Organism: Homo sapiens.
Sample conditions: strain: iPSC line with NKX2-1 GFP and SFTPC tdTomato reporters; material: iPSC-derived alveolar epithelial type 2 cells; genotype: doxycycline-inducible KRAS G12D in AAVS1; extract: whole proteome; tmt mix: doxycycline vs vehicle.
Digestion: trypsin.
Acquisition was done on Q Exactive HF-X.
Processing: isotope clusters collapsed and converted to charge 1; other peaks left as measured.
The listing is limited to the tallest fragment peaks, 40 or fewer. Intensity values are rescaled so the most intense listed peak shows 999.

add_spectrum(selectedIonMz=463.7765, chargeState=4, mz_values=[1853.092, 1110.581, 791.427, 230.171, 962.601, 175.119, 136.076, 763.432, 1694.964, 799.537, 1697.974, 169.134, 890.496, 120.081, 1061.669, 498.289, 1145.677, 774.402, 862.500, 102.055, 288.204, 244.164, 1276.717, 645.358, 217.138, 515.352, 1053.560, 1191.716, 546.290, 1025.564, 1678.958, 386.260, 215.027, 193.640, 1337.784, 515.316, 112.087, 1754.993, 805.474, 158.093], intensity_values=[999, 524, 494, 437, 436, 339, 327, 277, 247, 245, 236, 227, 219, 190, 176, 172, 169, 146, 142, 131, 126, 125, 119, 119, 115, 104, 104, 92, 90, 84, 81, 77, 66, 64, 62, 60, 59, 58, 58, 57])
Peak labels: 102.055 -> Imm-E, 112.087 -> Imm-R-NH3, 120.081 -> Imm-F, 136.076 -> Imm-Y, 158.093 -> y1-NH3, 175.119 -> y1, 193.640 -> b1++, 230.171 -> intact tag, 498.289 -> b2-NH3, 515.316 -> b2, 515.352 -> y2-NH3, 645.358 -> b3-NH3, 763.432 -> a4, 774.402 -> b4-NH3, 791.427 -> b4, 799.537 -> y5, 862.500 -> a5, 890.496 -> b5, 962.601 -> y6, 1025.564 -> a6, 1053.560 -> b6, 1061.669 -> y7, 1110.581 -> b7, 1337.784 -> y9
Shortlist:
* [+229.1629]-REFEVYGPIK[+229.1629]R - 99%
Mods: a TMT 6/10/11-plex tag on the N-terminus and a TMT 6/10/11-plex tag on K10
Chemical formula: C80[13C]8H140N20[15N]2O21
Mass error: -0.2 ppm
Matched intensity: 63%
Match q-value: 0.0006
Source protein: U1 small nuclear ribonucleoprotein 70 kDa (SNRNP70, P08621)
Protein positions: 121-131
Protein's organism: Homo sapiens
Precursor neutral mass: 1851.077 Da
Order taken from the database: F3-E4, P8-K10